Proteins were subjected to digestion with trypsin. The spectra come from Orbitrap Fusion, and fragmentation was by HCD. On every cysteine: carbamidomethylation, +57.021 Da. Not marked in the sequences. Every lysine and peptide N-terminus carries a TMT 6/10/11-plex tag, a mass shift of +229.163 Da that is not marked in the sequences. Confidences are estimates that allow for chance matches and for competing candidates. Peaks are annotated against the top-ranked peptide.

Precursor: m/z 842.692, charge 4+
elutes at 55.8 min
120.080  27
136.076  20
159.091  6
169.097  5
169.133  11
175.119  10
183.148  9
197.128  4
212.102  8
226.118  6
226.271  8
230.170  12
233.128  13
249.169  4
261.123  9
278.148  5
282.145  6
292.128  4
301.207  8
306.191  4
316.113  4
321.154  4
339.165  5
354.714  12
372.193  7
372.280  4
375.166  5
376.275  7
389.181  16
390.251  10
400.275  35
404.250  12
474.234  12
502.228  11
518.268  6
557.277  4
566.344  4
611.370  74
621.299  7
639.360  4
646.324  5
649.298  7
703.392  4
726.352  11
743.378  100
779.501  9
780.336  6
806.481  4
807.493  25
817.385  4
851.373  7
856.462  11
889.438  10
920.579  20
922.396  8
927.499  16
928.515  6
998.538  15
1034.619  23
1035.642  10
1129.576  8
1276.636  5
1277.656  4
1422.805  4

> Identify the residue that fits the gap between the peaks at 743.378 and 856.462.
The match is leucine or isoleucine (L/I): gap 113.084, residue mass 113.084.

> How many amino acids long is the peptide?
29 residues in total.

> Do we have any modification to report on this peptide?
No, there is none to report.

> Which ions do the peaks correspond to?
175.119: y1 +R | 518.268: y4 +TQN | 646.324: y5 +Q | 743.378: y6 +P | 372.193: y6²⁺ | 856.462: y7 +I | 927.499: y8 +A | 998.538: y9 +A | 1129.576: y10 +M | 1276.636: y11 +F | 889.438: y16²⁺ | 301.207: b1 +A | 400.275: b2 +V | 611.370: b4 +PN | 807.493: b6 +PV | 920.579: b7 +I | 1034.619: b8 +N | 726.352: y6-NH3 | 372.280: a2 | 779.501: a6 | 169.097: internal PA | 169.133: internal VP-CO | 197.128: internal VP | 212.102: internal PN | 226.118: internal QP | 233.128: internal PY-CO | 261.123: internal PY | 282.145: internal PPS | 292.128: internal YQ | 339.165: internal PPSG | 375.166: internal NPY | 389.181: internal PYQ | 502.228: internal PPSGY | 649.298: internal PPSGYF | 120.080: imm(F) | 136.076: imm(Y) | 230.170: cleaved tag

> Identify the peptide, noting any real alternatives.
#1 AVPNPVINPYQPAPPSGYFMAAIPQTQNR (99%)

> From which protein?
Polyadenylate-binding protein 1 (PABPC1, P11940), residues 391 to 419.

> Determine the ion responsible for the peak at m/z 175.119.
m/z 175.119 represents y1, namely the last residue (R), charge 1+.